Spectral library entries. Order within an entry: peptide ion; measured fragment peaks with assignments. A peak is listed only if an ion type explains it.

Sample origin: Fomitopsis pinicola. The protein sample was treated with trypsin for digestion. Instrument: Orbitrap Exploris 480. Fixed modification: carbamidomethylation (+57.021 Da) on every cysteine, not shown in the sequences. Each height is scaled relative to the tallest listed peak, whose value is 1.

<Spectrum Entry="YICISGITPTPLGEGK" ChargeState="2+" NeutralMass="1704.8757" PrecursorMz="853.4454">
<mz_array>129.103 133.043 136.076 147.113 204.135 246.127 249.160 274.122 277.156 390.198 397.208 418.176 437.184 600.336 798.437 899.478 1069.583 1156.625 1269.703</mz_array>
<intensity_array>0.14 0.59 0.57 0.12 0.16 0.57 0.82 0.15 0.43 0.19 0.15 0.13 0.84 1.00 0.77 0.70 0.26 0.83 0.28</intensity_array>
<ann>"y(1)-H2O+" "imm(C(cam))" "imm(Y)" "y(1)+" "y(2)+" "internal-IC-CO" "a(2)+" "internal-IC" "b(2)+" "y(4)+" "internal-TPTP" "internal-CISG" "b(3)+" "y(6)+" "y(8)+" "y(9)+" "y(11)+" "y(12)+" "y(13)+"</ann>
</Spectrum>
Estimated confidence: almost certain

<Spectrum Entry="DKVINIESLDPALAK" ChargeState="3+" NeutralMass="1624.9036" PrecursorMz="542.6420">
<mz_array>129.102 130.087 147.113 200.140 201.123 244.130 331.234 343.197 456.281 499.326 553.300 570.328 683.409 814.471</mz_array>
<intensity_array>1.00 0.31 0.57 0.14 0.23 0.14 0.19 0.12 0.12 0.88 0.30 0.37 0.33 0.53</intensity_array>
<ann>"y(1)-H2O+" "y(1)-NH3+" "y(1)+" "y(2)-H2O+" "y(2)-NH3+" "b(2)+" "y(3)+" "b(3)+" "b(4)+" "y(5)+" "b(5)-NH3+" "b(5)+" "b(6)+" "y(8)+"</ann>
</Spectrum>
Estimated confidence: almost certain

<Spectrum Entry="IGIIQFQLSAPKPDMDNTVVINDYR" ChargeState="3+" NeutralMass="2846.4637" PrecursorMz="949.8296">
<mz_array>136.075 171.113 175.120 284.197 338.184 404.195 426.273 680.339 779.406 878.467 888.927 889.428 1024.492 1080.013 1088.548 1093.571 1162.072 1162.579 1208.608 1217.581 1226.087 1551.719 1776.845</mz_array>
<intensity_array>0.76 0.23 0.17 0.88 0.92 0.17 0.22 0.39 0.34 0.31 0.18 0.26 0.34 0.19 0.24 0.30 0.29 0.53 0.27 0.19 0.23 1.00 0.31</intensity_array>
<ann>"imm(Y)" "b(2)+" "y(1)+" "b(3)+" "y(2)+" "internal-QFQ" "internal-VVIN" "y(5)+" "y(6)+" "y(7)+" "y(15)++" "y(15)++ isotope" "y(18)++" "y(19)-NH3++" "y(19)++" "y(9)+" "y(20)++" "y(20)++ isotope" "y(10)+" "y(21)-NH3++" "y(21)++" "y(13)+" "y(15)+"</ann>
</Spectrum>
Estimated confidence: almost certain